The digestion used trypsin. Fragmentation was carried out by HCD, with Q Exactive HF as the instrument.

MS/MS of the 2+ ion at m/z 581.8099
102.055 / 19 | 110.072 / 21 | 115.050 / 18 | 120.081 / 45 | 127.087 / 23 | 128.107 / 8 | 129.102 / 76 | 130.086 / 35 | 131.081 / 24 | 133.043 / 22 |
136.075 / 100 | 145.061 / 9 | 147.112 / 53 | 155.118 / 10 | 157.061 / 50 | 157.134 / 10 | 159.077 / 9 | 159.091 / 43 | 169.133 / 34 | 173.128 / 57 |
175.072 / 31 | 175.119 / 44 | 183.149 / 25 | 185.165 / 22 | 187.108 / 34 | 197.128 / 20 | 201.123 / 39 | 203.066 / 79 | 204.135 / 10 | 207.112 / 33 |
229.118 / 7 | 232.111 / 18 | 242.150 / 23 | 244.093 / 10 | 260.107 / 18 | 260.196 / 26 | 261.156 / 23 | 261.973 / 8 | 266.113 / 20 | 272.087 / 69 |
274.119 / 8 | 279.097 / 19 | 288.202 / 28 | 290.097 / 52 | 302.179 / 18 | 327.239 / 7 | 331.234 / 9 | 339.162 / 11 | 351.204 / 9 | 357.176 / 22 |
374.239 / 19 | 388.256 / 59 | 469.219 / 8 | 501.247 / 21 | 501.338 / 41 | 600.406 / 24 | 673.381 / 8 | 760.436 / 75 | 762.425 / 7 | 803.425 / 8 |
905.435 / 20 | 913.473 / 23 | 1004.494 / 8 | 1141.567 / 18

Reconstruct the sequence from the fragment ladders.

A neutral mass of 1161.605 Da follows from the precursor at m/z 581.8099 with charge 2+.

y-ion series, C-terminus onward, starting at 19.018 (water plus a proton):
y1 147.112: +128.094 = K
y2 260.196: +113.084 = L/I
y3 331.234: +71.038 = A
y4 388.256: +57.022 = G
y5 501.338: +113.082 = L/I
y6 600.406: +99.068 = V
y7 760.436: +160.030 = C(+57.02)
From the final y ion to the full peptide (MH+): 402.18 = residues not identified by this step

Series: b; read from: N-terminus; start: a proton (1.007):
b2 203.066: +202.059 = maybe A + M, or D + S; order not shown
b3 290.097: +87.031 = S

The complement of y 760.436 lies 113.09 from b 290.097: L/I

The steps fix <gap 202.059>SLC(cam)VLGALK, where a mass stands for residues that they leave open. Each L may be isoleucine.

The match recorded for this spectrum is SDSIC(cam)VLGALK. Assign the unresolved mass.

202.059 Da is SD, whose residues add up to 202.059.
Whole peptide: calculated 1161.606 Da, measured 1161.605.

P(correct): 99%
Peak assignments: 147.112 = y1; 260.196 = y2; 331.234 = y3; 388.256 = y4; 501.338 = y5; 600.406 = y6; 760.436 = y7; 203.066 = b2; 290.097 = b3; 129.102 = y1-H2O; 130.086 = y1-NH3; 272.087 = b3-H2O; 175.072 = a2; 242.150 = internal-LGA; 133.043 = immonium C(cam)